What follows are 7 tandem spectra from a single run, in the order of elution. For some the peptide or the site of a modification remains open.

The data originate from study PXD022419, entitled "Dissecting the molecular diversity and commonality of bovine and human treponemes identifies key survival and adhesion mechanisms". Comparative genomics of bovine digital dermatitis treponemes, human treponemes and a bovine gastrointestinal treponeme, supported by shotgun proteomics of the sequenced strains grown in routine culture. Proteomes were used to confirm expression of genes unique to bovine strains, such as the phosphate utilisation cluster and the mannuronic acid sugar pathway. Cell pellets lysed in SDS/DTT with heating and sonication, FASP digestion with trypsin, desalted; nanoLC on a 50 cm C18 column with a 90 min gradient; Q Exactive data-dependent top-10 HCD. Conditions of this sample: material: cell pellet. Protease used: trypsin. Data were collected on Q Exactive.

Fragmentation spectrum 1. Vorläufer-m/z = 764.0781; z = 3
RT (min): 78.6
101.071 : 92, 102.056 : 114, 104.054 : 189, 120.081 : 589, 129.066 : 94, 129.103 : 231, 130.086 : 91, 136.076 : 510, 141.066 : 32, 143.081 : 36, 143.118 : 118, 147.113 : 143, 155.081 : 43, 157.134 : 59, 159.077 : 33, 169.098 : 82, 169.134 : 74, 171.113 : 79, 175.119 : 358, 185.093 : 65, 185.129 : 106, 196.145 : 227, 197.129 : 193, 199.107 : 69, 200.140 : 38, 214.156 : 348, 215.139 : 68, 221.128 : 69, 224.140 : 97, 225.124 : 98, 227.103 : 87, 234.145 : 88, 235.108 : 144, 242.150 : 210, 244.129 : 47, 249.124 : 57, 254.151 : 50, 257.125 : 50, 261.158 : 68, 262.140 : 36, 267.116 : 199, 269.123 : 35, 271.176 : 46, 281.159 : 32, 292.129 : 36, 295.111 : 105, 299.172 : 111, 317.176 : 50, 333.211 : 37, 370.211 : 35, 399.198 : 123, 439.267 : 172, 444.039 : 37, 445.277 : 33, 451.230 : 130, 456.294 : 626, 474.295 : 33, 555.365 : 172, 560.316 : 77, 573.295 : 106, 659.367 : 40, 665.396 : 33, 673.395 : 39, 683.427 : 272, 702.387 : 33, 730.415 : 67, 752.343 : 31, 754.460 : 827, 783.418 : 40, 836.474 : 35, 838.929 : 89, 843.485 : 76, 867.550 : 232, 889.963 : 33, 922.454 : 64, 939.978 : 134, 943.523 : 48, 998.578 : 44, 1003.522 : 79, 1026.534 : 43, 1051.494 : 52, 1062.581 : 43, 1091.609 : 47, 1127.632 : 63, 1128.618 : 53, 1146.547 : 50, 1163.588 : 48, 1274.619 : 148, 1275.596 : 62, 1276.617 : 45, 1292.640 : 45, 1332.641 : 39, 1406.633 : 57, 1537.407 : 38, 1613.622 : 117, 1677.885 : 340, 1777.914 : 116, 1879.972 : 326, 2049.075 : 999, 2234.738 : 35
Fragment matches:
- 175.12: y_1 +R
- 456.29: y_4 +PAI
- 555.37: y_5 +V
- 683.43: y_6 +Q
- 754.46: y_7 +A
- 867.55: y_8 +I
- 998.58: y_9 +M
- 1127.63: y_10 +E
- 838.93: y_15^2
- 1777.91: y_16 +T
- 939.98: y_17^2 +T
- 2049.08: y_19 +GL
- 242.15: b_2 +QL
- 299.17: b_3 +G
- 1163.59: b_11
- 1292.64: b_12 +E
- 439.27: y_4-NH3
- 224.14: b_2-H2O
- 225.12: b_2-NH3
- 281.16: b_3-H2O
- 1146.55: b_11-NH3
- 1274.62: b_12-H2O
- 1275.60: b_12-NH3
- 1406.63: b_13-NH3
- 101.07: a_1
- 214.16: a_2
- 271.18: a_3
- 143.12: internal LG-CO
- 157.13: internal IA-CO
- 169.10: internal PA
- 169.13: internal VP-CO
- 171.11: internal LG
- 185.13: internal IA
- 197.13: internal VP
- 199.11: internal TP
- 215.14: internal LT
- 102.06: E immonium
- 104.05: M immonium
Candidate sequences:
  QLGLTTPTTLDEMIAQVPAIR plus a sodium ion in place of a proton (+21.982 Da), site not determined (90%)
From protein: Multiple sugar transport system substrate-binding protein (HMPREF9195_01391, A0AA87NRL8)
Location: 164-184
Precursor neutral mass: 2289.212 Da

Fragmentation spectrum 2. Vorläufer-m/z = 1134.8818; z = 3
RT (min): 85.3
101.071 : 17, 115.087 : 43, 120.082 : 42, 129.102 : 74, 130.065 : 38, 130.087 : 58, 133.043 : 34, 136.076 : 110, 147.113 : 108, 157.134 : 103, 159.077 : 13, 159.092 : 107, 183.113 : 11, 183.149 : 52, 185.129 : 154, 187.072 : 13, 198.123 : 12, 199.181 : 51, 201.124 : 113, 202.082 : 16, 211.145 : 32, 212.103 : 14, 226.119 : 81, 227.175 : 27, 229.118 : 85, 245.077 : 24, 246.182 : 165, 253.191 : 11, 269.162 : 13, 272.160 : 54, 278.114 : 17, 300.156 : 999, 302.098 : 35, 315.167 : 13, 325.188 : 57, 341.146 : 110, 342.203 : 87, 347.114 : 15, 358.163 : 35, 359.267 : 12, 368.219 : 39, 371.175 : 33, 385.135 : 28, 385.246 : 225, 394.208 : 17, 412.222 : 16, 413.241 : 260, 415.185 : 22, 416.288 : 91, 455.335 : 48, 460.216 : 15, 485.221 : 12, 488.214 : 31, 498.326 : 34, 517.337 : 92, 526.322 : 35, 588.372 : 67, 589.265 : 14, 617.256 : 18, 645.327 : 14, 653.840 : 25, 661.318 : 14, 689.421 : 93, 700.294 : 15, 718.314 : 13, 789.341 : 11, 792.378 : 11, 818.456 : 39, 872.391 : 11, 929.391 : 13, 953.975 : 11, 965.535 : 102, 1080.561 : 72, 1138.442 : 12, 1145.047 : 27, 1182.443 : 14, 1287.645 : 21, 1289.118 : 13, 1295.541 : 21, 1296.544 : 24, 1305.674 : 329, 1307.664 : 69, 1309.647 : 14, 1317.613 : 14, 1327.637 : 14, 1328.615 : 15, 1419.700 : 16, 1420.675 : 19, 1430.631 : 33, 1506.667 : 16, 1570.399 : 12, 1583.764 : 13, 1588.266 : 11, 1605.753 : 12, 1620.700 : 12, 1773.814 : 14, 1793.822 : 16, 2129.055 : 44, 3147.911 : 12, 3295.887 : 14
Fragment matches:
- 147.11: y_1 +K
- 246.18: y_2 +V
- 359.27: y_3 +I
- 416.29: y_4 +G
- 517.34: y_5 +T
- 588.37: y_6 +A
- 689.42: y_7 +T
- 818.46: y_8 +E
- 965.54: y_9 +F
- 1080.56: y_10 +D
- 1305.67: y_12 +PQ
- 185.13: b_2 +IA
- 300.16: b_3 +D
- 413.24: b_4 +L
- 526.32: b_5 +I
- 792.38: b_7 +D(na)E
- 129.10: y_1-H2O
- 130.09: y_1-NH3
- 645.33: b_6-H2O
- 157.13: a_2
- 272.16: a_3
- 385.25: a_4
- 159.08: internal GT
- 183.11: internal SL-H2O
- 183.15: internal PL-CO
- 187.07: internal AD
- 198.12: internal PQ-CO
- 199.18: internal LI-CO
- 201.12: internal SL
- 202.08: internal NS
- 211.15: internal PL
- 212.10: internal NP
- 226.12: internal PQ
- 227.18: internal LI
- 229.12: internal DL
- 278.11: internal YN
- 315.17: internal LNS
- 325.19: internal PLN
- 341.15: internal PQD
- 342.20: internal DLI
- 371.18: internal C(cam)PL
- 412.22: internal PLNS
- 485.22: internal C(cam)PLN
- 488.21: internal PQDF
- 617.26: internal PQDFE
- 101.07: Q immonium
- 120.08: F immonium
- 133.04: C(cam) immonium
- 136.08: Y immonium
- 159.09: W immonium
Candidate sequences:
  IADLIDEGTWC(cam)PLNSLYNPQDFETATGIVK with a sodium ion in place of a proton (+21.982 Da) (unlocalised) (90%)
From protein: Glutaconyl-CoA decarboxylase subunit alpha (HMPREF9195_01433, A0AA87TER5)
Location: 67-96
Precursor neutral mass: 3401.624 Da

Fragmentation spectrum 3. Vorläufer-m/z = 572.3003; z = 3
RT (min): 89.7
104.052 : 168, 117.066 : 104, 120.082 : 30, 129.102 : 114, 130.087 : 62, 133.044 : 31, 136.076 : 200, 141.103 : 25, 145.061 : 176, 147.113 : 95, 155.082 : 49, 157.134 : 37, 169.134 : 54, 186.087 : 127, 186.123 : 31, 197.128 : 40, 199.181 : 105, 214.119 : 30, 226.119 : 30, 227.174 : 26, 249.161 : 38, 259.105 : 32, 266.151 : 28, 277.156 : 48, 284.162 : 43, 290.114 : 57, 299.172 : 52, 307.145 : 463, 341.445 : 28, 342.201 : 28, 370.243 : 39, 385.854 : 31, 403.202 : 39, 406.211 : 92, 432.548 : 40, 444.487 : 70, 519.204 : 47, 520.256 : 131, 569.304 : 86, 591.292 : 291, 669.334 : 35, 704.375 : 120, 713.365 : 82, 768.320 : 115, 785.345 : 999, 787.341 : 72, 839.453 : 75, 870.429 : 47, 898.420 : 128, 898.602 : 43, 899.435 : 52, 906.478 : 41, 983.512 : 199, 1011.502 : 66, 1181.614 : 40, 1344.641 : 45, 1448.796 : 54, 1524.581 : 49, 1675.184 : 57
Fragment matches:
- 147.11: y_1 +K
- 307.15: y_2 +C(cam)
- 406.21: y_3 +V
- 520.26: y_4 +N
- 591.29: y_5 +A
- 704.38: y_6 +L
- 145.06: b_2 +SG
- 259.11: b_3 +N
- 785.35: b_7
- 898.42: b_8 +L
- 1011.50: b_9 +L
- 129.10: y_1-H2O
- 130.09: y_1-NH3
- 290.11: y_2-NH3
- 768.32: b_7-NH3
- 117.07: a_2
- 870.43: a_8
- 983.51: a_9
- 186.09: internal AN
- 186.12: internal NV-CO
- 199.18: internal LI-CO
- 214.12: internal NV
- 227.17: internal LI
- 249.16: internal YL-CO
- 277.16: internal YL
- 299.17: internal LAN
- 133.04: C(cam) immonium
- 136.08: Y immonium
Candidate sequences:
  SGNYLIDLLLANVC(cam)K with a sodium ion in place of a proton (+21.982 Da); the site is not settled (90%)
From protein: 4-hydroxybutyryl-CoA dehydratase/vinylacetyl-CoA-Delta-isomerase (HMPREF9195_01869, A0AA87NQI7)
Location: 356-370
Precursor neutral mass: 1713.879 Da

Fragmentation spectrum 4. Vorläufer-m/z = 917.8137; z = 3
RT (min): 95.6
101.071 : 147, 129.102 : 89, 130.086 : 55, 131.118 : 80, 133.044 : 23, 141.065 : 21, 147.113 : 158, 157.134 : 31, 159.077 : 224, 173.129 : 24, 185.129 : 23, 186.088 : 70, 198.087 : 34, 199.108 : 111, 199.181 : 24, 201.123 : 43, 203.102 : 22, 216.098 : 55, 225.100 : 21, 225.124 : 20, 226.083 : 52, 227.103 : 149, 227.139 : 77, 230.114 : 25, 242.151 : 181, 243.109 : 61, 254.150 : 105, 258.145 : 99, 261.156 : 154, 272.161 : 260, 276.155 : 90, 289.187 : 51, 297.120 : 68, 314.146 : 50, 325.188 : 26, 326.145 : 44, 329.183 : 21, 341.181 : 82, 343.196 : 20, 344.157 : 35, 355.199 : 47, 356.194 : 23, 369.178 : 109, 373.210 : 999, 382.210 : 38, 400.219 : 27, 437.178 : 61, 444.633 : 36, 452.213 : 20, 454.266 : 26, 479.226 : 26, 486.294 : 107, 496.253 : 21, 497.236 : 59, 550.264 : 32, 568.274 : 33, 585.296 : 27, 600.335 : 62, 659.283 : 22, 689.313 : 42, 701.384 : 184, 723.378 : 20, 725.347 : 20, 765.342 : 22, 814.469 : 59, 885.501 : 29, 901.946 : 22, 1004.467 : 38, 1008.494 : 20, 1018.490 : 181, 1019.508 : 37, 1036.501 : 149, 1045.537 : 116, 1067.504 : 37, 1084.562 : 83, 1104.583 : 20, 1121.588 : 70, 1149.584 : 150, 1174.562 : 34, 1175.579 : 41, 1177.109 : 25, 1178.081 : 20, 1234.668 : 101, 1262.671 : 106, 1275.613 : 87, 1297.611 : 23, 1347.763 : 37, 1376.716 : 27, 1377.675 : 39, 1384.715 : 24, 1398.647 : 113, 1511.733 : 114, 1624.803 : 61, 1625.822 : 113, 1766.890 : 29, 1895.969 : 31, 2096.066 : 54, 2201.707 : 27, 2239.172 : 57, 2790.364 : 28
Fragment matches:
- 147.11: y_1 +K
- 276.16: y_2 +E
- 373.21: y_3 +P
- 486.29: y_4 +L
- 600.34: y_5 +N
- 701.38: y_6 +T
- 814.47: y_7 +I
- 885.50: y_8 +A
- 1045.54: y_9 +C(cam)
- 1297.61: y_11 +TE(na)
- 1398.65: y_12 +T
- 1511.73: y_13 +L
- 1624.80: y_14 +L
- 1895.97: y_17 +ASL
- 2096.07: y_19 +SI
- 159.08: b_2 +SA
- 272.16: b_3 +L
- 400.22: b_4 +Q
- 585.30: b_6 +NA
- 129.10: y_1-H2O
- 130.09: y_1-NH3
- 258.15: y_2-H2O
- 355.20: y_3-H2O
- 141.07: b_2-H2O
- 254.15: b_3-H2O
- 382.21: b_4-H2O
- 496.25: b_5-H2O
- 497.24: b_5-NH3
- 568.27: b_6-NH3
- 725.35: b_8-H2O
- 157.13: internal AL-CO
- 173.13: internal SI-CO
- 185.13: internal AL
- 186.09: internal NA
- 198.09: internal TN-H2O
- 199.11: internal PE-CO
- 201.12: internal SI
- 203.10: internal TT
- 216.10: internal TN
- 227.10: internal PE
- 230.11: internal AAS
- 242.15: internal LQ
- 243.11: internal QN
- 314.15: internal QNA
- 325.19: internal NLP
- 329.18: internal ITN
- 343.20: internal AASI
- 344.16: internal NAAS
- 356.19: internal LQN
- 101.07: Q immonium
- 133.04: C(cam) immonium
Candidate sequences:
  SALQNAASIASLLLTTEC(cam)AITNLPEK with a sodium ion in place of a proton (+21.982 Da); the site is not settled (90%)
From protein: Chaperonin GroEL (groEL, A0AA87TFM2)
Location: 502-527
Precursor neutral mass: 2750.419 Da

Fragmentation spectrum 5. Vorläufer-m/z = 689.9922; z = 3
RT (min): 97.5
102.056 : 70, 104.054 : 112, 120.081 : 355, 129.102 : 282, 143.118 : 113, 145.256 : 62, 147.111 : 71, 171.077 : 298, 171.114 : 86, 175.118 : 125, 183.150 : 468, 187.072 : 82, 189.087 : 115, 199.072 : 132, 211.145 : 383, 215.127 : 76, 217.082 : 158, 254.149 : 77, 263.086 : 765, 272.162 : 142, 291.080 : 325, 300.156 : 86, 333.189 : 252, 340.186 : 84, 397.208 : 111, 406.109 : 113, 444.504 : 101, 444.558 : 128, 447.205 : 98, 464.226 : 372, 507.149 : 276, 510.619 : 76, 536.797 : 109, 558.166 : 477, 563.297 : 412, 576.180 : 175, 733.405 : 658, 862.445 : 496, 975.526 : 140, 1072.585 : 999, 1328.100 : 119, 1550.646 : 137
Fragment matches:
- 175.12: y_1 +R
- 333.19: y_3 +GT
- 464.23: y_4 +M
- 563.30: y_5 +V
- 733.41: y_7 +GL
- 862.45: y_8 +E
- 975.53: y_9 +L
- 1072.59: y_10 +P
- 536.80: y_10^2
- 291.08: b_2 +C(pyrocam)F
- 406.11: b_3 +D
- 507.15: b_4 +T
- 447.21: y_4-NH3
- 576.18: b_5-H2O
- 263.09: a_2
- 143.12: internal GL-CO
- 171.08: internal TS-H2O
- 171.11: internal GL
- 183.15: internal PL-CO
- 187.07: internal EG
- 189.09: internal TS
- 199.07: internal DT-H2O
- 211.15: internal PL
- 217.08: internal DT
- 254.15: internal GLT-H2O
- 272.16: internal GLT
- 300.16: internal LEG
- 340.19: internal PLE
- 397.21: internal PLEG
- 102.06: E immonium
- 104.05: M immonium
- 120.08: F immonium
Candidate sequences:
  C(pyrocam)FDTSMGLTPLEGLVMGTR (75%)
  something else (25%)
Precursor neutral mass: 2066.955 Da

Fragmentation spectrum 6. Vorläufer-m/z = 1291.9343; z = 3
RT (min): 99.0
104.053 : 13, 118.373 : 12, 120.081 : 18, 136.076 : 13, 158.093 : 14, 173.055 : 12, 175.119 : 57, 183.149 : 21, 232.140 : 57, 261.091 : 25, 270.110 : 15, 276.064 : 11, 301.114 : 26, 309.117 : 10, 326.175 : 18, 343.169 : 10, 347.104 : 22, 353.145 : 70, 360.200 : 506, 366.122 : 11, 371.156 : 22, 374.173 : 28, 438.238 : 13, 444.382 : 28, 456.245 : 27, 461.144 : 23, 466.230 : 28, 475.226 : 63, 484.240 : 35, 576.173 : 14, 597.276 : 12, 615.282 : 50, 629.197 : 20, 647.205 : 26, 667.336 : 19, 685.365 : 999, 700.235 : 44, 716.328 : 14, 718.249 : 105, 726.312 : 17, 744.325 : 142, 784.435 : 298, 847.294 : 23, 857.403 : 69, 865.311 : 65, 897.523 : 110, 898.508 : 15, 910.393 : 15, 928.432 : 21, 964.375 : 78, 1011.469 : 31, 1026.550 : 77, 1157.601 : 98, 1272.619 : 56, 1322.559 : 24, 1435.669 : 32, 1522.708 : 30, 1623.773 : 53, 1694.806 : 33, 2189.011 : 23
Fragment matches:
- 175.12: y_1 +R
- 232.14: y_2 +G
- 360.20: y_4 +GA
- 475.23: y_5 +D
- 685.37: y_7 +PI
- 784.44: y_8 +V
- 897.52: y_9 +I
- 1026.55: y_10 +E
- 1157.60: y_11 +M
- 1272.62: y_12 +D
- 1435.67: y_13 +Y
- 1522.71: y_14 +S
- 1623.77: y_15 +T
- 1694.81: y_16 +A
- 173.06: b_2 +N(deam)G
- 301.11: b_3 +Q
- 461.14: b_4 +C(cam)
- 576.17: b_5 +D
- 647.21: b_6 +A
- 718.25: b_7 +A
- 865.31: b_8 +F
- 964.38: b_9 +V
- 1322.56: b_13
- 158.09: y_1-NH3
- 343.17: y_4-NH3
- 629.20: b_6-H2O
- 700.24: b_7-H2O
- 847.29: b_8-H2O
- 261.09: internal ME
- 276.06: internal C(cam)D
- 347.10: internal C(cam)DA
- 374.17: internal IME
- 104.05: M immonium
- 120.08: F immonium
- 136.08: Y immonium
Candidate sequences:
  N(deam)GQC(cam)DAAFVTSGLPNGTIMELATSYDMEIVPIDGAGR with an M+2 precursor (90%)
Explained intensity: 81%
From protein: TAXI family TRAP transporter solute receptor (HMPREF9195_02351, A0AA87TDX4)
Location: 196-232
Precursor neutral mass: 3872.781 Da (M+2 peak)

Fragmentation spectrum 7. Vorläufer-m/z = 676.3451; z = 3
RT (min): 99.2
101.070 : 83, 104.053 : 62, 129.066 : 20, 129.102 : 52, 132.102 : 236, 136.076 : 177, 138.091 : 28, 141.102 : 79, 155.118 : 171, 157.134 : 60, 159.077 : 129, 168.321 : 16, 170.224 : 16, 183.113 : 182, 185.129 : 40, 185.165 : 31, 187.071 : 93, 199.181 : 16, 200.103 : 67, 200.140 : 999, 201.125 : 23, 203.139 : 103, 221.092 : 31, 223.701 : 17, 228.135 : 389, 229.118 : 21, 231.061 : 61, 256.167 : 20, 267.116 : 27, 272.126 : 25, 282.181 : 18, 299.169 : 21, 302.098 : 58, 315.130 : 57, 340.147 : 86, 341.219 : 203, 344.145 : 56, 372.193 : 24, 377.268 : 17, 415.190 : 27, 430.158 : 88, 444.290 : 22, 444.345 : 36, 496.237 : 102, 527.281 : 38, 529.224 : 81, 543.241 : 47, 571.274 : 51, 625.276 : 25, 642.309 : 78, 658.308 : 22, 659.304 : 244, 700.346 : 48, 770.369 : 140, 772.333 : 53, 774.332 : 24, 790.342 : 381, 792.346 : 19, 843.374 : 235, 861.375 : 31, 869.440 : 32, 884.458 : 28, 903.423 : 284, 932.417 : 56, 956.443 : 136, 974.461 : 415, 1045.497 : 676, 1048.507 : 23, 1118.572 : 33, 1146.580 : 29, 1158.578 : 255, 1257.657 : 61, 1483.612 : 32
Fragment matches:
- 132.10: y_1 +L
- 203.14: y_2 +A
- 340.15: y_3 +D(na)
- 496.24: y_5 +GV
- 659.30: y_6 +Y
- 790.34: y_7 +M
- 903.42: y_8 +L
- 974.46: y_9 +A
- 1045.50: y_10 +A
- 1158.58: y_11 +L
- 1257.66: y_12 +V
- 228.14: b_2 +NL
- 341.22: b_3 +I
- 571.27: b_5 +DD
- 642.31: b_6 +A
- 770.37: b_7 +Q
- 869.44: b_8 +V
- 185.13: y_2-H2O
- 772.33: y_7-H2O
- 956.44: y_9-H2O
- 625.28: b_6-NH3
- 200.14: a_2
- 159.08: internal DA-CO
- 187.07: internal DA
- 200.10: internal AQ
- 201.13: internal ID-CO
- 221.09: internal YG
- 229.12: internal ID
- 231.06: internal DD
- 256.17: internal LAA
- 299.17: internal AQV
- 302.10: internal DDA
- 315.13: internal DAQ
- 344.15: internal IDD
- 430.16: internal DDAQ
- 101.07: Q immonium
- 104.05: M immonium
- 136.08: Y immonium
Candidate sequences:
  NLIDDAQVLAALMYGVDAL plus a sodium ion in place of a proton (+21.982 Da), site not determined (90%)
From protein: ArgE/DapE family peptidase (HMPREF9195_02074, A0AA87TE75)
Location: 393-411
Precursor neutral mass: 2026.013 Da